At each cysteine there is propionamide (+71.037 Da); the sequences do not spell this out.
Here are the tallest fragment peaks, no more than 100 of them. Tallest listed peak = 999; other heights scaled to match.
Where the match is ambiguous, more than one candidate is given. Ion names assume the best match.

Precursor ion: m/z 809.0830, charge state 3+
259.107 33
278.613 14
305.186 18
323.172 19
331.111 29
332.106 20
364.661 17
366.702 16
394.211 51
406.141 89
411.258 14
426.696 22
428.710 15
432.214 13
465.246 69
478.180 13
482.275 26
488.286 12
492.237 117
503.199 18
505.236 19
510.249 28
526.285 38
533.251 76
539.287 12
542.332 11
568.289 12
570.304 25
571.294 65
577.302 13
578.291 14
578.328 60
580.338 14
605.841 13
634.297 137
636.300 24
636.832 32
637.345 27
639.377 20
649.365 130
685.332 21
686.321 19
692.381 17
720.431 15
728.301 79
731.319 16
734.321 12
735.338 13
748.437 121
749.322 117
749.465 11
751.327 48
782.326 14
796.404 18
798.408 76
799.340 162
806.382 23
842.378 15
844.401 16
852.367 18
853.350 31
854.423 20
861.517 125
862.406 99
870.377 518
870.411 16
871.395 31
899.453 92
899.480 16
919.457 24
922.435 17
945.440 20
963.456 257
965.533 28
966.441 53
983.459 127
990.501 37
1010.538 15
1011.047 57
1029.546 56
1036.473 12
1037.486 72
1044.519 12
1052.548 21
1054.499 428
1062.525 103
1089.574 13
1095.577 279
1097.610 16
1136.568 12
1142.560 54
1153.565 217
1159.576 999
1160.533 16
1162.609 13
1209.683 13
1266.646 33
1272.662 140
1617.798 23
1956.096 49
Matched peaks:
533.251 y4+
634.297 y5+ +T
749.322 y6+ +D
862.406 y7+ +L
963.456 y8+ +T
1062.525 y9+ +V
1159.576 y10+ +P
1272.662 y11+ +L
636.832 y11++
1010.538 y20++
259.107 b3+ +NSG
406.141 b4+ +M[Oxidation]
503.199 b5+ +P
728.301 b8+ +PGA
799.340 b9+ +A
870.377 b10+ +A
983.459 b11+ +I
1054.499 b12+ +A
1153.565 b13+ +V
1266.646 b14+ +L
731.319 y6-H2O+
798.408 y7-CH4SO+
844.401 y7-H2O+
899.453 y8-CH4SO+
945.440 y8-H2O+
1044.519 y9-H2O+
1095.577 y10-CH4SO+
1142.560 y10-NH3+
571.294 y10-H2O++
1956.096 y20-CH4SO+
735.338 b9-CH4SO+
806.382 b10-CH4SO+
852.367 b10-H2O+
853.350 b10-NH3+
919.457 b11-CH4SO+
966.441 b11-NH3+
990.501 b12-CH4SO+
1089.574 b13-CH4SO+
842.378 a10+
323.172 internal PPGA
394.211 internal PPGAA
411.258 internal LPVT
465.246 internal PPGAAA
526.285 internal PVTLD
What it could be:
1) NSGM[Oxidation]PPGAAAIAVLPVTLDTPM[Oxidation]NR, 0.99
Mods: oxidation on M4 and oxidation on M22 | Chemical formula: C103H173N29O34S2 | Calculated mass: 2424.2141 Da | From protein: Dihydropteridine reductase (QDPR, P09417) | Position in protein: 168-191 | Taxon: Homo sapiens | Measured neutral mass: 2424.227 Da | Stretches of unproven order: N1-G3, P6-A8, P21-R24

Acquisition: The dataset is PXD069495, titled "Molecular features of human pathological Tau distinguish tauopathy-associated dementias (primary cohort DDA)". The sample was obtained from Homo sapiens. Proteins were proteolysed with trypsin. Data acquired on timsTOF Pro.